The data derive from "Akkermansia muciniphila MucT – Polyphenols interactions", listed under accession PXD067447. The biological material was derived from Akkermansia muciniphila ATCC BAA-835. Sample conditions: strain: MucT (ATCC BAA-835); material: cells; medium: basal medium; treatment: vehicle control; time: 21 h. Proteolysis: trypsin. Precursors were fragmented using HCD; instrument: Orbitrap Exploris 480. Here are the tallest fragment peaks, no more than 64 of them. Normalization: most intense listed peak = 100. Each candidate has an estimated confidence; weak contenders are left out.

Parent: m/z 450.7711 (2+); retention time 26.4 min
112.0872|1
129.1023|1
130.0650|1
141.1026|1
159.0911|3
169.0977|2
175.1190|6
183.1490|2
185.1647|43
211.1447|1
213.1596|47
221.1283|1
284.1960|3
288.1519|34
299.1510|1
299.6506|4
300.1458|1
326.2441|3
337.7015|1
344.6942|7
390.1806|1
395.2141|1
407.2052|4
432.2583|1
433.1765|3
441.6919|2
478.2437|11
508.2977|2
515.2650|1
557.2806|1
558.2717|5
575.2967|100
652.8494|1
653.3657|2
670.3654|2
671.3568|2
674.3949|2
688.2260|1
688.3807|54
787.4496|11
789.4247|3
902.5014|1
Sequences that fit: {"IVLPAMTR": "50%", "LVLPAMTR": "50%"}
Peaks accounted for, taking the likeliest candidate: 575.30 y5 | 688.38 y6 | 213.16 b2 | 185.16 a2 | 288.15 y5^2 | 478.24 y4 | 787.45 y7 | 344.69 y6^2 | 175.12 y1 | 558.27 y5-NH3 | 407.21 y3 | 326.24 b3 | 169.10 int PA | 671.36 y6-NH3 | 183.15 int LP-CO | 670.37 y6-H2O | 390.18 y3-NH3 | 112.09 immonium R-NH3 | 211.14 int LP | 557.28 y5-H2O | 141.10 int PA-CO